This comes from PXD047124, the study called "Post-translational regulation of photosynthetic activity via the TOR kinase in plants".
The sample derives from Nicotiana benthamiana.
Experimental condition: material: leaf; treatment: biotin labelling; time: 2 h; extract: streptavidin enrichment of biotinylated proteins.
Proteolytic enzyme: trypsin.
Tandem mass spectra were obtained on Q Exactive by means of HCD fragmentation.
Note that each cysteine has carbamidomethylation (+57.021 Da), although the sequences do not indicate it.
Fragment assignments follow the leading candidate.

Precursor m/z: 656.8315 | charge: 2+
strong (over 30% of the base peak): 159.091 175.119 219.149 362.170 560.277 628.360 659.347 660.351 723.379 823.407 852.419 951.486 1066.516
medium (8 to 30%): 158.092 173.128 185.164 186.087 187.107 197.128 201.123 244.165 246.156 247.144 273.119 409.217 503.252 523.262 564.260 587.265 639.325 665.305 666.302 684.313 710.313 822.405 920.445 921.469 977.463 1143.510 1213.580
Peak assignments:
m/z 175.119: y1
m/z 409.217: y3
m/z 523.262: y4
m/z 723.379: y6
m/z 852.419: y7
m/z 951.486: y8
m/z 1066.516: y9
m/z 1213.580: y10
m/z 247.144: b2
m/z 362.170: b3
m/z 158.092: y1-NH3
m/z 219.149: a2
Matches: {"VFDVESINFSR": "confident"}
PTMs: none; Formula: C59H89N15O19; Calculated monoisotopic mass: 1311.6459 Da; Cleavages seen: 8 of 10; Precursor neutral mass: 1311.648 Da; Order taken from the database: S6-I7, F9-S10